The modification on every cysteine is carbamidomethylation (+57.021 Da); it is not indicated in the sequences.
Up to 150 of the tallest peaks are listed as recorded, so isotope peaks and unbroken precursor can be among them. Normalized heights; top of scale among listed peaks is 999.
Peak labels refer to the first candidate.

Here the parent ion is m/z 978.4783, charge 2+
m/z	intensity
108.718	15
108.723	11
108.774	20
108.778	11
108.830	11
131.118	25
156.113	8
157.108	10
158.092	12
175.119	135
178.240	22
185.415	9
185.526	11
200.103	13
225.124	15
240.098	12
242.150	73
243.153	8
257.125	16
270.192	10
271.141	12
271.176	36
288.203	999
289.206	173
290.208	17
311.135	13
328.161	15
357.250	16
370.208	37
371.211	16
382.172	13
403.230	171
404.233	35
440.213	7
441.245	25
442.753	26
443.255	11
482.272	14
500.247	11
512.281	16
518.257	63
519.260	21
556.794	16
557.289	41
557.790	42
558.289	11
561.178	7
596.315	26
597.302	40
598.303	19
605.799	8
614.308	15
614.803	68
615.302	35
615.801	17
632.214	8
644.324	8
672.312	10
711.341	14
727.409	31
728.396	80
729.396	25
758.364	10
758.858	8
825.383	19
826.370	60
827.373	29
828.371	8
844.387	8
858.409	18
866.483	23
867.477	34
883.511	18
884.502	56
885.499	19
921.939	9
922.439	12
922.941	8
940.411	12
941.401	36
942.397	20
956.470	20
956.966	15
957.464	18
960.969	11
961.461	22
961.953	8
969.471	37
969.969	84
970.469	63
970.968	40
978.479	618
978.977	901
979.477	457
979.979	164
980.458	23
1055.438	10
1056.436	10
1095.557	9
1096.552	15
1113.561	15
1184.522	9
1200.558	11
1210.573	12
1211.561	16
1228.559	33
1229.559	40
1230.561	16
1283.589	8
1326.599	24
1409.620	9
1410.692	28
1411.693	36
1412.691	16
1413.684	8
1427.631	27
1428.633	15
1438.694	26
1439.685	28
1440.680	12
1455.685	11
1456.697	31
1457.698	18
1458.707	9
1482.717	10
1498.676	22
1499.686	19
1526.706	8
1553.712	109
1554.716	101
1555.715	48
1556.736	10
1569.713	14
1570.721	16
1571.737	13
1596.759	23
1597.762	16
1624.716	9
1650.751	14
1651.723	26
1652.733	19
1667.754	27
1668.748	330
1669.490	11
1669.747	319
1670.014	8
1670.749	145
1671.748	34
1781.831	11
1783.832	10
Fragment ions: 175.119 = y1; 288.203 = y2; 403.230 = y3; 518.257 = y4; 728.396 = y6; 884.502 = y7; 1113.561 = y9; 557.289 = y9++; 614.803 = y10++; 672.312 = y11++; 758.364 = y13++; 921.939 = y16++; 242.150 = b2; 370.208 = b3; 441.245 = b4; 512.281 = b5; 1228.559 = b11; 1438.694 = b13; 1553.712 = b14; 1668.748 = b15; 1781.831 = b16; 157.108 = y1-H2O; 158.092 = y1-NH3; 270.192 = y2-H2O; 271.176 = y2-NH3; 500.247 = y4-H2O; 614.308 = y5-NH3; 866.483 = y7-H2O; 867.477 = y7-NH3; 1095.557 = y9-H2O; 1210.573 = y10-H2O; 1211.561 = y10-NH3; 605.799 = y10-H2O++; 1326.599 = y11-NH3; 1427.631 = y12-NH3; 1498.676 = y13-NH3; 1569.713 = y14-NH3; 225.124 = b2-NH3; 1055.438 = b10-NH3; 1650.751 = b15-H2O; 1651.723 = b15-NH3; 1200.558 = a11; 1410.692 = a13; 969.471 = precursor-H2O++; 969.969 = precursor-NH3++; 978.479 = precursor++; 200.103 = internal-QA; 257.125 = internal-QQ; 271.141 = internal-QAA; 328.161 = internal-QQA; 482.272 = internal-DRPI; 243.153 = b2 isotope; 289.206 = y2 isotope; 290.208 = y2 2nd isotope; 371.211 = b3 isotope; 404.233 = y3 isotope; 519.260 = y4 isotope; 557.790 = y9++ isotope; 558.289 = y9++ 2nd isotope; 615.302 = y10++ isotope; 615.801 = y10++ 2nd isotope; 729.396 = y6 isotope; 885.499 = y7 isotope; 922.439 = y16++ isotope; 922.941 = y16++ 2nd isotope; 970.469 = precursor-NH3++ isotope; 970.968 = precursor-NH3++ 2nd isotope; 978.977 = precursor++ isotope; 979.477 = precursor++ 2nd isotope; 979.979 = precursor++ 3rd isotope; 1056.436 = b10-NH3 isotope; 1229.559 = b11 isotope; 1230.561 = b11 2nd isotope; 1411.693 = a13 isotope; 1412.691 = a13 2nd isotope; 1413.684 = a13 3rd isotope; 1428.633 = y12-NH3 isotope; 1439.685 = b13 isotope; 1440.680 = b13 2nd isotope; 1499.686 = y13-NH3 isotope; 1554.716 = b14 isotope; 1555.715 = b14 2nd isotope; 1570.721 = y14-NH3 isotope; 1571.737 = y14-NH3 2nd isotope; 1652.733 = b15-NH3 isotope; 1669.747 = b15 isotope; 1670.749 = b15 2nd isotope; 1671.748 = b15 3rd isotope
Suggested sequence: IQQAATDDNDRPIN[+0.9840]DIR
Posterior probability: 90%
Not ruled out: none in contention
Mods: deamidation on N14
Molecular formula: C79H130N26O32
Calculated monoisotopic mass: 1954.9344 Da
Precursor mass error: +3.9 ppm
Intensity explained: 87%
Bond coverage: 14 of 16
Precursor neutral mass: 1954.942 Da

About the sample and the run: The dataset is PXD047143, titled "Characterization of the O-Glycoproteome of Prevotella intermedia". Material from Prevotella intermedia ATCC 25611 = DSM 20706 was analysed. The proteins had been digested by trypsin. Data were collected with HCD fragmentation on Orbitrap Fusion Lumos.